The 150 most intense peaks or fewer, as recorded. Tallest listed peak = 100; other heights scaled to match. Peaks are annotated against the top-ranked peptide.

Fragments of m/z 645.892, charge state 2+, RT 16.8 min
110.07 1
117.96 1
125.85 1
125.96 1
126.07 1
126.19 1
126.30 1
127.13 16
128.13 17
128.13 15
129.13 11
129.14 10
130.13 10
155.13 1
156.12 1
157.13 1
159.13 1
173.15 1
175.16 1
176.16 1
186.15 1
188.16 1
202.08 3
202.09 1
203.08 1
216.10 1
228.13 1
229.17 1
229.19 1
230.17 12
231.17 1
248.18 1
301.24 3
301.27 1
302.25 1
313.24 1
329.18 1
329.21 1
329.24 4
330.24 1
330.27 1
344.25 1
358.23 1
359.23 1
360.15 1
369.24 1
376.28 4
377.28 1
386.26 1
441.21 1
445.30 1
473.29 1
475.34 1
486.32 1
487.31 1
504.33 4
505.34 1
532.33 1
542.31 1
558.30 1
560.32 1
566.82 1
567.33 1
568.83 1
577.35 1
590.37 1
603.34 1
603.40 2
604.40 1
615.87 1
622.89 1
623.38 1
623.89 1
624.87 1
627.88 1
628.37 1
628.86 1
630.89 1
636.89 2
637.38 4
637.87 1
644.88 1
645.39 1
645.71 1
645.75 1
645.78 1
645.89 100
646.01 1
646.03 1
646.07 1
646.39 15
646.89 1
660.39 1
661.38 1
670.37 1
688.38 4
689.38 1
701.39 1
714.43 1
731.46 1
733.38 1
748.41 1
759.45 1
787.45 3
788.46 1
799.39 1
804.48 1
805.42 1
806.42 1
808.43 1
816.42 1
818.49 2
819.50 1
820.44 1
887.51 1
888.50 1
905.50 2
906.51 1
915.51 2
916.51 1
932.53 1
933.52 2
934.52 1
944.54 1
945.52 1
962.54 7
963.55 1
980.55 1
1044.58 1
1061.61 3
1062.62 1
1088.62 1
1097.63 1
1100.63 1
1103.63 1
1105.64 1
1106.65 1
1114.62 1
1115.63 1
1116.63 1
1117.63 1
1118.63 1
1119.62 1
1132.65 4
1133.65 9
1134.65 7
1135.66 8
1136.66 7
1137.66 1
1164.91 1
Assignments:
645.89 → prec^2
128.13 → reporter
127.13 → reporter
128.13 → reporter
230.17 → tag ion
129.13 → reporter
129.14 → reporter
130.13 → reporter
962.54 → y7
329.24 → b1
376.28 → y1
504.33 → y2
637.38 → prec-NH3^2
688.38 → b5
301.24 → a1
787.45 → b6
915.51 → b7
603.40 → y3
636.89 → prec-H2O^2
818.49 → y5
386.26 → b2
473.29 → b3
560.32 → b4
731.46 → y4
963.55 → y7 iso1
759.45 → a6
660.39 → a5
637.87 → prec-NH3^2 iso1
887.51 → y6-H2O
445.30 → a3
916.51 → b7 iso1
532.33 → a4
487.31 → y2-NH3
670.37 → b5-H2O
714.43 → y4-NH3
689.38 → b5 iso1
231.17 → tag ion iso1
505.34 → y2 iso1
944.54 → y7-H2O
788.46 → b6 iso1
542.31 → b4-H2O
486.32 → y2-H2O
945.52 → y7-NH3
302.25 → a1 iso1
819.50 → y5 iso1
216.10 → int. SQ
360.15 → int. GSSQ
604.40 → y3 iso1
228.13 → int. QV
377.28 → y1 iso1
888.50 → y6-NH3
330.24 → b1 iso1
Putative IDs:
  (tmt)-VGSSQVQK(tmt) (firm, 99%)
Mods: a TMT 6/10/11-plex tag on the N-terminus and a TMT 6/10/11-plex tag on K8
Matched intensity: 74%
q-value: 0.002
Order not shown by the fragments: none

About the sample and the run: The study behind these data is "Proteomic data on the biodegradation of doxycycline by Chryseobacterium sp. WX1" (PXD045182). Origin (species): Chryseobacterium sp. P567. Recorded for this sample: strain: WX1; material: cells; time: 24 h; medium: doxycycline degradation medium. Proteins were cut into peptides with trypsin. The spectra come from Orbitrap Exploris 480, and fragmentation was by HCD.